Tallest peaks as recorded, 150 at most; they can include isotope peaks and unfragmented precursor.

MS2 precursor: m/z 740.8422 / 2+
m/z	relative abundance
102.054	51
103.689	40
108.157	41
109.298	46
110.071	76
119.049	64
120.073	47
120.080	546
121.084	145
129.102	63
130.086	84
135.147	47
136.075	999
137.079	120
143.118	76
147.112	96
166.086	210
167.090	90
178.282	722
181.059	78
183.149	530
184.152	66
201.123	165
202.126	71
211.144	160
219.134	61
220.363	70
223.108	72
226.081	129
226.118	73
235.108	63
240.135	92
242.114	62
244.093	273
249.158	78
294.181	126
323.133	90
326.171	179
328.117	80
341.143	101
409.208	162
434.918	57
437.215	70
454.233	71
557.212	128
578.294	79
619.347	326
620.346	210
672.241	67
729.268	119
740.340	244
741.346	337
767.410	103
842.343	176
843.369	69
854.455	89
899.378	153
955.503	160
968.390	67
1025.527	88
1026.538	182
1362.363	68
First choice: DPDQTDGLGLSYLS (0.99)
Mods: none; Molecular formula: C63H97N15O26; Calculated monoisotopic mass: 1479.6729 Da; Precursor mass error: -2.1 ppm; Bonds covered: 8 of 13; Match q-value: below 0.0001; Organism: Homo sapiens; Specificity: one end was not made by the enzyme
Fragment matches:
| m/z | ion |
|---|---|
| 136.075 | imm. Y |
| 137.079 | imm. Y 13C |
| 201.123 | y_2-H2O |
| 219.134 | y_2 |
| 328.117 | b_3 |
| 341.143 | internal PDQ |
| 557.212 | b_5 |
| 672.241 | b_6 |
| 729.268 | b_7 |
| 842.343 | b_8 |
| 899.378 | b_9 |
| 1025.527 | y_10 |

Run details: The sample comes from Homo sapiens. Conditioned media from leader and follower cultures; label-free LC-MS/MS proteomics on Orbitrap Fusion Lumos, searched against human UniProtKB/Swiss-Prot. Conditions of this sample: material: conditioned medium; strain: follower subpopulation. Proteolysis was carried out with trypsin. Instrument: Thermo Orbitrap Fusion Lumos Tribrid, HCD.